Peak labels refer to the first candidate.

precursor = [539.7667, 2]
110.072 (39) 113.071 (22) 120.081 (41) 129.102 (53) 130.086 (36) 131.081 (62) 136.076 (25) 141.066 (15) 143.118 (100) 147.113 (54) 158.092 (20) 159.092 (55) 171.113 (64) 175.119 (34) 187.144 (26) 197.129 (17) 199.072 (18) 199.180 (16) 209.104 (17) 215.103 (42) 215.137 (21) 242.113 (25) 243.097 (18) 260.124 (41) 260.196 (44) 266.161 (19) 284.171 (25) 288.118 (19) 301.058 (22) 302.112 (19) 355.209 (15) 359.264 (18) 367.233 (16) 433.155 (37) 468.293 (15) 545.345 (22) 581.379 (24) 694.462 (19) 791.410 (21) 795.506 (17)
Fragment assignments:
a1 131.081
immonium W 159.092
y1 147.113
y1-H2O 129.102
y2 260.196
a2 260.124
int MDW 433.155
y1-NH3 130.086
y4 545.345
y6 791.410
b2 288.118
y3 359.264
Peptide: (+57.02)-TEMDWVLK
Probability: 70%
Other contenders: another sequence or form (30%)
Precursor neutral mass: 1077.519 Da

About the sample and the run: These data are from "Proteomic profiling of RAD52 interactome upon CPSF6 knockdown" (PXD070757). Species of origin: Homo sapiens. The sample: strain: HEK293T; material: cells; genotype: control shRNA; treatment: RAD52-FLAG bait; extract: anti-FLAG immunoprecipitation. The protease here was trypsin. Precursors were fragmented using HCD; instrument: Q Exactive.